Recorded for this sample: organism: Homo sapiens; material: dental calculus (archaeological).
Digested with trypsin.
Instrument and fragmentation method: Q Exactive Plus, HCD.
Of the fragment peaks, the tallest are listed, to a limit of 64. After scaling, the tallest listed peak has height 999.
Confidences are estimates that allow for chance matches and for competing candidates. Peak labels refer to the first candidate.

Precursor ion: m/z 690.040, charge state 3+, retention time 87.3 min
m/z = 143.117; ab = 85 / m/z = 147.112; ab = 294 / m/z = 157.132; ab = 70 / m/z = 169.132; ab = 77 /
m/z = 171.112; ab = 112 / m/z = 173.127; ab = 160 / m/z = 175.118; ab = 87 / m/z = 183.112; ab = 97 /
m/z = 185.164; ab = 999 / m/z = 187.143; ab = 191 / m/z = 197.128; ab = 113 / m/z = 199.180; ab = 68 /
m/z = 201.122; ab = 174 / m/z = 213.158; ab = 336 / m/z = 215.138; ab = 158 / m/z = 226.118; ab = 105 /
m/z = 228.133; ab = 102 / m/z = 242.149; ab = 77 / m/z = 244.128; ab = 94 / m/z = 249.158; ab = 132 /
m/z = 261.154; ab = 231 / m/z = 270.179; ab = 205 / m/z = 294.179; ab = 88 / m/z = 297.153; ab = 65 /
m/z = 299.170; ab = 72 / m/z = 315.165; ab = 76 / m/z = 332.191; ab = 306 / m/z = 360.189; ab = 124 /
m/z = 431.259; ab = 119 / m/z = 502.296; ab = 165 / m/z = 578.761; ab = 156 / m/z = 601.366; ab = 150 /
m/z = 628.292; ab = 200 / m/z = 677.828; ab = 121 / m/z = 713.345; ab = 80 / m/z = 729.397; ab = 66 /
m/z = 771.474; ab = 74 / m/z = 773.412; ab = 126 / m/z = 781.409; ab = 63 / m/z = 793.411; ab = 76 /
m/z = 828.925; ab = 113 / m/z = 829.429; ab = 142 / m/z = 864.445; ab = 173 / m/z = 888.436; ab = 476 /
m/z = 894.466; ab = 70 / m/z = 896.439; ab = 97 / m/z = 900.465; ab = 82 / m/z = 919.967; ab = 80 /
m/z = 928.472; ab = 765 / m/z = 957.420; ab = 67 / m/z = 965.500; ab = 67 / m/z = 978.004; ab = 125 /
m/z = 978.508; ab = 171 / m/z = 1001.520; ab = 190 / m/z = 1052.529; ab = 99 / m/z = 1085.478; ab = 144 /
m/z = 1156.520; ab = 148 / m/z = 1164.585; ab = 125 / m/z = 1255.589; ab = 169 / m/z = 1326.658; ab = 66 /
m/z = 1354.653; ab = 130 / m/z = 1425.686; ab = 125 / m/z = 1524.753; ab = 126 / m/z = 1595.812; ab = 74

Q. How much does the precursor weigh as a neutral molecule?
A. 2067.098 Da; that is (m/z − 1.00728) times 3.

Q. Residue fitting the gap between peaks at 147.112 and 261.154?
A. gap=114.042; residue=asparagine (N); residue mass=114.043

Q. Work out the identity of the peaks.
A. y1 +K at 147.112, y2 +N at 261.154, y3 +A at 332.191, y4 +V at 431.259, y5 +A at 502.296, y6 +V at 601.366, y8 +AV at 771.474, y15 2+ at 793.411, y16 2+ +A at 828.925, y17 2+ +A at 864.445, y19 2+ +GA at 928.472, y20 2+ +V at 978.004, b2 +IV at 213.158, b3 +G at 270.179, y2-NH3 at 244.128, y3-NH3 at 315.165, y19-NH3 2+ at 919.967, b12-H2O at 1164.585, a2 at 185.164, int AV-CO at 143.117, int AV at 171.112, int VGA at 228.133, int AVA at 242.149, int VGAA at 299.170, y16 2+ iso1 at 829.429, y20 2+ iso1 at 978.508

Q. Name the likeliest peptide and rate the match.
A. IVGAAAEEGRDLDAVVAVANK
Assignment confidence: 99%

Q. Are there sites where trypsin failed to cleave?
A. 1, on the C-terminal side of R10.

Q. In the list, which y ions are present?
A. y1, y2, y3, y4, y5, y6, y8, y15, y16, y17, y19 and y20.